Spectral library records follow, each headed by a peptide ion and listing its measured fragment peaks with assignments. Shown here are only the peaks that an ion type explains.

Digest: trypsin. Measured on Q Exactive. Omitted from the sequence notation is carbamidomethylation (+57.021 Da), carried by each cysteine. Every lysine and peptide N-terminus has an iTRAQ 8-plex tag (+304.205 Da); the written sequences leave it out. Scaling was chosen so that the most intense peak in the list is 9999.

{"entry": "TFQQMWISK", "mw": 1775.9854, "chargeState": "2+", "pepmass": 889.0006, "m_z": [159.09, 305.21, 406.26, 451.32, 538.35, 553.32, 651.44, 681.38, 809.44, 837.52, 940.48, 1126.56, 1239.64], "h": [3006, 2245, 7716, 7953, 9223, 2518, 3153, 6489, 8769, 2169, 9999, 5401, 2373], "assignment": ["W immonium", "cleaved tag", "b1+", "y1+", "y2+", "b2+", "y3+", "b3+", "b4+", "y4+", "b5+", "b6+", "b7+"]}
How sure: secure, 99%